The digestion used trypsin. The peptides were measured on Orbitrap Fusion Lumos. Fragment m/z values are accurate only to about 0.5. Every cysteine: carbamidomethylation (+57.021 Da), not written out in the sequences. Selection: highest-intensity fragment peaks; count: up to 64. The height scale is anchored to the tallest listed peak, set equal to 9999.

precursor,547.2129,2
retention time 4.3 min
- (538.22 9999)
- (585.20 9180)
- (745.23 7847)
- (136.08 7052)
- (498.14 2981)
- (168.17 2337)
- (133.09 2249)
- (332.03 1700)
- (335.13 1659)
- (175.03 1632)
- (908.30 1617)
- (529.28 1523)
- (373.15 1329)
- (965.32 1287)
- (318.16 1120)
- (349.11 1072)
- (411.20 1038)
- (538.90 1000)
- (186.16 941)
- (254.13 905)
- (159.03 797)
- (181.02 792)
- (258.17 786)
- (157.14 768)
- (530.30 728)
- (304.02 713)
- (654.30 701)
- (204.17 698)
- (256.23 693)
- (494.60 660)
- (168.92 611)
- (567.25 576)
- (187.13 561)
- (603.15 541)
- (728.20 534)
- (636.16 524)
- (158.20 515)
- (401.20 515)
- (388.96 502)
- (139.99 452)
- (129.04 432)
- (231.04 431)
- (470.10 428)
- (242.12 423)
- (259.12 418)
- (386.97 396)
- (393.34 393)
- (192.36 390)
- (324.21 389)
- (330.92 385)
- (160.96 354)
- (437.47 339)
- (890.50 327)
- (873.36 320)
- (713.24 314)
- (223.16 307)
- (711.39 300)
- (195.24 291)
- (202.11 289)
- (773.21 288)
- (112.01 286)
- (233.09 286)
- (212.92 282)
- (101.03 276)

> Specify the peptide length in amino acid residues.
Residue count: 8.

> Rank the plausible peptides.
QGYCSYCR
Reliability: secure

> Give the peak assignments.
101.03 is a1+; 136.08 is Y immonium; 157.14 is y1-H2O+; 168.17 is b2-H2O+; 175.03 is y1+; 186.16 is b2+; 318.16 is y2-NH3+; 332.03 is b3-NH3+; 335.13 is y2+; 349.11 is b3+; 373.15 is y5++; 498.14 is y3+; 538.22 is precursor-H2O++; 567.25 is y4-H2O+; 585.20 is y4+; 728.20 is y5-NH3+; 745.23 is y5+; 908.30 is y6+; 965.32 is y7+

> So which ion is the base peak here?
At m/z 538.22 the ion is precursor-H2O++, which denotes the whole peptide after loss of water.